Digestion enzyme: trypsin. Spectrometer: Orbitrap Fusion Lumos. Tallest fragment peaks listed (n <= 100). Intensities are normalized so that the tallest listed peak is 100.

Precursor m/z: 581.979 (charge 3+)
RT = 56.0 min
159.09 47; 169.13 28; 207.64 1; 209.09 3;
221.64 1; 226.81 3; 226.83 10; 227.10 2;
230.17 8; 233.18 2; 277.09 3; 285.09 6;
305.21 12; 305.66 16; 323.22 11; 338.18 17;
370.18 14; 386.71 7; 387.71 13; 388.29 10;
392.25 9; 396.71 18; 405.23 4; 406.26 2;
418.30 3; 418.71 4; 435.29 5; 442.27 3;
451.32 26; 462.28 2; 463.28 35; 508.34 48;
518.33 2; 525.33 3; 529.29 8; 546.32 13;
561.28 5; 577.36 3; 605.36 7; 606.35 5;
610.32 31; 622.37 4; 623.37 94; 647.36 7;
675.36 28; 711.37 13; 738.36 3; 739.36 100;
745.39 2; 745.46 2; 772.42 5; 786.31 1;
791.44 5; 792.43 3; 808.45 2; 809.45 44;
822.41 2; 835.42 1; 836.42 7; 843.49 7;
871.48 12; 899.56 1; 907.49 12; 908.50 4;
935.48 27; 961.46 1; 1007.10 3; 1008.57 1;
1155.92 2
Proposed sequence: (tmtpro)-SAM(ox)EPVWN(deam)GK(tmtpro) (0.99)
Chemical formula: C65[13C]14H124N14[15N]4O23S; Calculated mass: 1742.9159 Da; Order not shown by the fragments: none
Peak labels: 159.09 (Imm-W), 209.09 (int. EP-H2O), 227.10 (int. EP), 277.09 (int. M(ox)E), 305.21 (whole tag), 392.25 (b1), 396.71 (y4-NH3^2), 405.23 (y4^2), 435.29 (a2), 451.32 (y1), 463.28 (b2), 508.34 (y2), 546.32 (b3-CH4SO), 605.36 (y3-H2O), 606.35 (y3-NH3), 610.32 (b3), 623.37 (y3), 675.36 (b4-CH4SO), 711.37 (a4), 739.36 (b4), 772.42 (b5-CH4SO), 791.44 (y4-H2O), 792.43 (y4-NH3), 809.45 (y4), 836.42 (b5), 871.48 (b6-CH4SO), 907.49 (a6), 935.48 (b6)